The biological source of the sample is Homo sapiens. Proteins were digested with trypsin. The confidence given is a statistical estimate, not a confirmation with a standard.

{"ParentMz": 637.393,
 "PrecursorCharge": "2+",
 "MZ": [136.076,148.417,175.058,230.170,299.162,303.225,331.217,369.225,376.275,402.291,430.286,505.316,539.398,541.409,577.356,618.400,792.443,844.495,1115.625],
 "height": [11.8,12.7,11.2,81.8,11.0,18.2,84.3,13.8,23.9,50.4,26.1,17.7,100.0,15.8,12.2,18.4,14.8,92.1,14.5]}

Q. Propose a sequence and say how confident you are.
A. (tmt)-TVPEIEK(tmt)
Confidence: near certain, 98%
Other candidates: -

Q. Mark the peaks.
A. 376.28 [y1] | 505.32 [y2] | 618.40 [y3] | 844.50 [y5] | 331.22 [b1] | 430.29 [b2] | 303.23 [a1] | 402.29 [a2] | 230.17 [intact tag]

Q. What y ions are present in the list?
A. y1, y2, y3 and y5.

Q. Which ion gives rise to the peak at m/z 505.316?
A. m/z 505.316 represents y2, namely the last 2 residues (EK), charge 1+.